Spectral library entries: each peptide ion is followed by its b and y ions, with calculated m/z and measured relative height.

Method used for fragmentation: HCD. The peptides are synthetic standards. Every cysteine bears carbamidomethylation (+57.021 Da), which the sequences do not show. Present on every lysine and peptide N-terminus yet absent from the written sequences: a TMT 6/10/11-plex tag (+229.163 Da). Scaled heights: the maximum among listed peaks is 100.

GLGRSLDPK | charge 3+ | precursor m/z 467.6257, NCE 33
```
[237.168, 3] (y2^2)
[307.203, 3] (b4^2)
[350.719, 1] (b5^2)
[376.276, 4] (y1)
[407.261, 1] (b6^2)
[457.297, 1] (b3)
[464.774, 100] (b7^2)
[473.328, 56] (y2)
[588.355, 2] (y3)
[928.541, 1] (b7)
```

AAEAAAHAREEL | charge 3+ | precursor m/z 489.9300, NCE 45
```
[132.102, 9] (y1)
[301.207, 30] (b1)
[372.244, 48] (b2)
[377.696, 13] (y6^2)
[426.232, 2] (b7^2)
[501.287, 100] (b3)
[546.288, 6] (y4)
[572.324, 66] (b4)
[617.325, 28] (y5)
[643.361, 28] (b5)
[714.398, 8] (b6)
[754.384, 11] (y6)
[825.421, 6] (y7)
[896.458, 2] (y8)
[967.496, 1] (y9)
```

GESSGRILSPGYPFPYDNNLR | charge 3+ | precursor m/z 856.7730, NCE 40
```
[175.119, 53] (y1)
[287.192, 8] (b1)
[288.203, 12] (y2)
[402.214, 26] (b6^2)
[416.234, 16] (b2)
[446.220, 6] (y7^2)
[458.756, 4] (b7^2)
[503.266, 10] (b3)
[515.298, 6] (b8^2)
[516.289, 100] (y4)
[558.814, 10] (b9^2)
[590.298, 14] (b4)
[607.341, 3] (b10^2)
[631.316, 12] (y5)
[635.851, 35] (b11^2)
[647.320, 13] (b5)
[717.383, 41] (b12^2)
[765.909, 18] (b13^2)
[794.379, 14] (y6)
[803.421, 4] (b6)
[839.444, 18] (b14^2)
[891.432, 56] (y7)
[916.505, 3] (b7)
[969.502, 2] (b16^2)
[1027.015, 7] (b17^2)
[1029.589, 3] (b8)
[1033.526, 2] (y18^2)
[1038.500, 12] (y8)
[1077.042, 3] (y19^2)
[1116.621, 6] (b9)
[1135.553, 50] (y9)
[1141.564, 2] (y20^2)
[1197.600, 5] (b20^2)
[1270.695, 7] (b11)
[1298.616, 4] (y10)
[1355.638, 5] (y11)
[1433.759, 6] (b12)
[1452.691, 15] (y12)
[1539.723, 5] (y13)
[1652.807, 4] (y14)
[1765.891, 1] (y15)
```

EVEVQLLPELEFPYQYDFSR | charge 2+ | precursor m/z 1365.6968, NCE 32
```
[175.119, 8] (y1)
[262.151, 4] (y2)
[359.213, 30] (b1)
[409.219, 34] (y3)
[458.281, 25] (b2)
[524.246, 6] (y4)
[587.324, 68] (b3)
[686.392, 47] (b4)
[814.451, 76] (b5)
[927.535, 100] (b6)
[1040.619, 96] (b7)
[1075.484, 21] (y8)
[1222.553, 11] (y9)
[1266.714, 4] (b9)
[1351.595, 4] (y10)
[1464.679, 6] (y11)
[1690.775, 25] (y13)
[1803.859, 5] (y14)
```

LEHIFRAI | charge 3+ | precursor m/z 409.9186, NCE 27
```
[132.102, 2] (y1)
[305.182, 56] (b3^2)
[310.200, 5] (y5^2)
[343.254, 7] (b1)
[359.240, 6] (y3)
[361.724, 6] (b4^2)
[378.729, 10] (y6^2)
[435.258, 1] (b5^2)
[443.251, 1] (y7^2)
[472.297, 72] (b2)
[506.309, 100] (y4)
[513.308, 1] (b6^2)
[548.827, 1] (b7^2)
[609.356, 54] (b3)
[619.393, 55] (y5)
[722.440, 1] (b4)
[756.452, 2] (y6)
```

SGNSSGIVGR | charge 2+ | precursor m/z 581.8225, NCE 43
```
[175.119, 53] (y1)
[232.140, 13] (y2)
[317.202, 12] (b1)
[331.209, 10] (y3)
[374.224, 6] (b2)
[488.267, 12] (b3)
[501.314, 9] (y5)
[575.299, 12] (b4)
[588.346, 10] (y6)
[662.331, 16] (b5)
[675.378, 8] (y7)
[719.352, 100] (b6)
[789.421, 4] (y8)
[832.436, 34] (b7)
[846.443, 14] (y9)
[931.505, 6] (b8)
```

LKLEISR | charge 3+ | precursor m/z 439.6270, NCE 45
```
[175.119, 100] (y1)
[262.151, 16] (y2)
[343.254, 34] (b1)
[350.760, 45] (b2^2)
[375.235, 34] (y3)
[407.302, 23] (b3^2)
[471.823, 39] (b4^2)
[487.813, 4] (y6^2)
[504.278, 16] (y4)
[528.365, 5] (b5^2)
[617.362, 15] (y5)
```

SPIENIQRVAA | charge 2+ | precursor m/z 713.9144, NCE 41
```
[161.092, 7] (y2)
[317.202, 73] (b1)
[414.255, 5] (b2)
[416.262, 12] (y4)
[527.339, 36] (b3)
[544.320, 10] (y5)
[584.338, 26] (b8^2)
[633.872, 4] (b9^2)
[656.382, 54] (b4)
[657.404, 20] (y6)
[669.391, 5] (b10^2)
[770.425, 100] (b5)
[771.447, 68] (y7)
[883.509, 32] (b6)
[900.490, 27] (y8)
[1011.567, 13] (b7)
[1013.574, 15] (y9)
[1110.627, 85] (y10)
[1167.668, 3] (b8)
```